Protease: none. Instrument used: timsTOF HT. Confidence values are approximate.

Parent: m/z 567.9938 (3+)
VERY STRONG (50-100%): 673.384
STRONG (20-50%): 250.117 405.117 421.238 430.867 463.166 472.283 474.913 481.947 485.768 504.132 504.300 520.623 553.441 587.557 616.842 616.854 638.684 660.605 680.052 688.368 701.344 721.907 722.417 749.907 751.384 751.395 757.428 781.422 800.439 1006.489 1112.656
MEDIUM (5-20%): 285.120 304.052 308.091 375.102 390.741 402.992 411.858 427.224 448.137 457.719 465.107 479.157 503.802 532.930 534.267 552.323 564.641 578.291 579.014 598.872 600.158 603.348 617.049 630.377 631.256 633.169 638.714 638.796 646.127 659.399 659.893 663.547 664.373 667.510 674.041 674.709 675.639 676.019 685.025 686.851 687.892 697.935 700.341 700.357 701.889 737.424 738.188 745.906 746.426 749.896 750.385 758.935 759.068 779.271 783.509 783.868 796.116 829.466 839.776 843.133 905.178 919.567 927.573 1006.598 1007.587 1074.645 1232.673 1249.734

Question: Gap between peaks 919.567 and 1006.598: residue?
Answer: That is a gap of 87.031, so it matches serine (S) (residue mass 87.032).

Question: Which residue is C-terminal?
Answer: Residue: alanine (A).

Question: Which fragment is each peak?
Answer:
659.399	b5
919.567	b7
1006.598	b8
503.802	b8(2+)
552.323	b9(2+)
1232.673	b10
616.842	b10(2+)
673.384	b11(2+)
721.907	b12(2+)
757.428	b13(2+)
664.373	b11-H2O(2+)

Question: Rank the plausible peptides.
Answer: KFRLNFLSPELPAVA (prob. 0.99)